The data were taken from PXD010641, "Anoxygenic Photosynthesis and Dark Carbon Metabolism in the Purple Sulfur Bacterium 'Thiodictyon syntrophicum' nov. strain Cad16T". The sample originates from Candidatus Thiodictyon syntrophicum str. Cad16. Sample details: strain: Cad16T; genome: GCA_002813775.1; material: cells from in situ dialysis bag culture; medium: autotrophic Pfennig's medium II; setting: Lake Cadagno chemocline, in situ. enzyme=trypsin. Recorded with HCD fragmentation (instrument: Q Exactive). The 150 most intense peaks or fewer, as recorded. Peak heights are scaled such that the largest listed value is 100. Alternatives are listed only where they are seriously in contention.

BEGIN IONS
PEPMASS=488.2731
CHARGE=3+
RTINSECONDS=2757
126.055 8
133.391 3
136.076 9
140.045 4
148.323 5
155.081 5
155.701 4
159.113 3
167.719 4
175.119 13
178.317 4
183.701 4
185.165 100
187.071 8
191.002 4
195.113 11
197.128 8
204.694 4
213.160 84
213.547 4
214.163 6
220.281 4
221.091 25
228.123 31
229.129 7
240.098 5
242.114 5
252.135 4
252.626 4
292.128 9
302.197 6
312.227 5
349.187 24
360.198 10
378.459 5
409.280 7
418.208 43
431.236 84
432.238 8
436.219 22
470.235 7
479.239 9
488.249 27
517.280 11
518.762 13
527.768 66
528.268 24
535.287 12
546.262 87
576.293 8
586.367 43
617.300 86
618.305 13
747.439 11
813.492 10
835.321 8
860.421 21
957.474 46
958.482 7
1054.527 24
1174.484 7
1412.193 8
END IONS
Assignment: VIVPPPGSVADANAR
Conf.: 0.99
PTMs: none | Chemical formula: C64H107N19O20 | Theoretical neutral mass: 1461.7940 Da | Precursor mass error: +2.4 ppm | Intensity explained: 73% | Taxon: Candidatus Thiodictyon | Precursor neutral mass: 1461.797 Da | Stretches of unproven order: V1-I2, G7-S8, N13-A14
Annotated peaks: 175.119 y1 | 360.198 y3 | 431.236 y4 | 546.262 y5 | 617.300 y6 | 860.421 y9 | 957.474 y10 | 479.239 y10^2 | 1054.527 y11 | 527.768 y11^2 | 576.293 y12^2 | 213.160 b2 | 312.227 b3 | 409.280 b4 | 747.439 b8 | 470.235 y10-H2O^2 | 518.762 y11-H2O^2 | 185.165 a2 | 155.081 internal-PG | 187.071 internal-AD | 195.113 internal-PP | 197.128 internal-VP | 242.114 internal-PGS | 252.135 internal-PPG | 349.187 internal-PPPG | 436.219 internal-PPPGS | 535.287 internal-PPPGSV | 214.163 b2 isotope | 432.238 y4 isotope | 528.268 y11^2 isotope | 618.305 y6 isotope | 958.482 y10 isotope